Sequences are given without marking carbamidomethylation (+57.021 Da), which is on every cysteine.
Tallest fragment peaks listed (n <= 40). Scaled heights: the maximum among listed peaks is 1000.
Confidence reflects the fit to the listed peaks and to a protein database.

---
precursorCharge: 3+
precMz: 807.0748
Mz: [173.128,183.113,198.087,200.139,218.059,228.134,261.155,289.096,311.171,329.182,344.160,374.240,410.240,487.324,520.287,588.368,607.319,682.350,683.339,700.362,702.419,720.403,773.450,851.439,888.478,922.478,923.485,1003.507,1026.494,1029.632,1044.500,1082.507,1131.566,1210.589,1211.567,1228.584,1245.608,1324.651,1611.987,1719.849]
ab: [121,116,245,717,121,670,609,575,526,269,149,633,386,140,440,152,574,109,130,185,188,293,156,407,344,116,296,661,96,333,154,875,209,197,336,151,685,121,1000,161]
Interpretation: NLTVANSPYTINQDDANTIINK
Probability correct: 99%
Modified residues: none
Elemental formula: C103H167N29O38
Calculated mass: 2418.2027 Da
Intensity explained: 53%
Bonds covered: 13 of 21
Protein: Inorganic pyrophosphatase (NEMVEDRAFT_v1g191879, A7SNY2)
Protein positions: 246-267
Observed mass: 2418.203 Da
Peak identities: y2+ 261.155 | y3+ 374.240 | y4+ 487.324 | y5+ 588.368 | y6+ 702.419 | y7+ 773.450 | y8+ 888.478 | y9+ 1003.507 | y10+ 1131.566 | y11+ 1245.608 | y15+ 1719.849 | b2+ 228.134 | b3+ 329.182 | b7+ 700.362 | y11-NH3+ 1228.584 | b3-H2O+ 311.171 | b4-H2O+ 410.240 | b7-H2O+ 682.350 | b7-NH3+ 683.339 | b10-NH3+ 1044.500 | a2+ 200.139

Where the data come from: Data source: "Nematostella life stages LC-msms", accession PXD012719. Derived from Nematostella vectensis. The protease used was trypsin. Measurements were performed with Q Exactive as the instrument. These are deconvoluted peaks, so an ion of higher charge, the precursor included, can appear at its 1+ m/z.